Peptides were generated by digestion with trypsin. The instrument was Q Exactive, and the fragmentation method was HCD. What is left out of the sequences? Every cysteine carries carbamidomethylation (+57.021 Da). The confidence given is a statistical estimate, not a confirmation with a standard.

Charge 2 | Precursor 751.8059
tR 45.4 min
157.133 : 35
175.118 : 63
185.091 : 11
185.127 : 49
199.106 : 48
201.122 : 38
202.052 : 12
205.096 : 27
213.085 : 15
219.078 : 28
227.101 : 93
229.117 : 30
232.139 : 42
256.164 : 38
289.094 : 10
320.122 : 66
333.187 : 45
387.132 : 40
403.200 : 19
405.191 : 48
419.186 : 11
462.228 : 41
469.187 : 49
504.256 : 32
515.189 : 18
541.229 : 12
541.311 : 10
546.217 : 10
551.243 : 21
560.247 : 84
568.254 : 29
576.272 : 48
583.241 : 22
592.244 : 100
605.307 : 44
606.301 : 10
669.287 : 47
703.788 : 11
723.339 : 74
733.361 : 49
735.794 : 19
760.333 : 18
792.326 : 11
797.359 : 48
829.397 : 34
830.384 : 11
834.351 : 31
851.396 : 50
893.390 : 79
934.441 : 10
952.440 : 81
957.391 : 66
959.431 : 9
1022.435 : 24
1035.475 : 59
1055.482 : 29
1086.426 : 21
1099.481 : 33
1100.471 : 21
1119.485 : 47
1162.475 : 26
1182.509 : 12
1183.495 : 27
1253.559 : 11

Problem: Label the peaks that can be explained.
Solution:
175.118: y1 +R
469.187: y3 +M[+15.9949]M[+15.9949]
568.254: y4 +V
797.359: y6 +QT
957.391: y7 +C
1086.426: y8 +E
592.244: y9²⁺ +P
205.096: b2 +FG
320.122: b3 +D
546.217: b5 +PE
405.191: y3-CH4SO
504.256: y4-CH4SO
605.307: y5-CH4SO
733.361: y6-CH4SO
893.390: y7-CH4SO
1022.435: y8-CH4SO
1119.485: y9-CH4SO
560.247: y9-CH4SO²⁺
583.241: y9-H2O²⁺
387.132: int(PEC)
515.189: int(PECQ)

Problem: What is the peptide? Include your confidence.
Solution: FGDPECQTVM[+15.9949]M[+15.9949]R - 99%

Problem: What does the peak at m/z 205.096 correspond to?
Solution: You are looking at b2 at m/z 205.096, which corresponds to the first 2 residues (FG), charge 1+.

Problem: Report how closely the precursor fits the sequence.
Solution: Compared with the calculated m/z (751.8073), the error amounts to -1.8 ppm.

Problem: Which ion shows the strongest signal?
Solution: Identity of m/z 592.244: y9²⁺ - the last 9 residues (PECQTVMMR), charge 2+.

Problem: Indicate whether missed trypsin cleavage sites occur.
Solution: Missed sites: 0.